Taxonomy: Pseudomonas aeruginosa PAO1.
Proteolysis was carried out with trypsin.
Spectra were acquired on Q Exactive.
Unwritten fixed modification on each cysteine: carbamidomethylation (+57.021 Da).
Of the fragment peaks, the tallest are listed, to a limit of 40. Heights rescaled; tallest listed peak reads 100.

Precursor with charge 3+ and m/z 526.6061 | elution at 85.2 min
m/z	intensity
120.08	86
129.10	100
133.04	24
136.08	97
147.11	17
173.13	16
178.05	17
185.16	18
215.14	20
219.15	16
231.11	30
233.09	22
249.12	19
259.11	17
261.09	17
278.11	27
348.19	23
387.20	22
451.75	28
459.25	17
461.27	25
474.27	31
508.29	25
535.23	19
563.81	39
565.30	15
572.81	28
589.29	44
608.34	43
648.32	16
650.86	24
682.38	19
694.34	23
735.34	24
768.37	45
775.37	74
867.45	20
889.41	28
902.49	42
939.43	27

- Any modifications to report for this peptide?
  No, nothing to report.

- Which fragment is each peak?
  y1+ +K 147.11, y3+ +NS 348.19, y4+ +I 461.27, y5+ +F 608.34, y6+ +C 768.37, y7+ +V 867.45, y1-H2O+ 129.10, b5-NH3+ 565.30, b6-NH3+ 694.34, immonium F 120.08, immonium C(cam) 133.04

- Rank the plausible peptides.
  QDKPLEVCFINSK
Posterior probability: 99%

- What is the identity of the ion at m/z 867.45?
  Ion: y7+. m/z: 867.45. Corresponds to the last 7 residues (VCFINSK), charge 1+.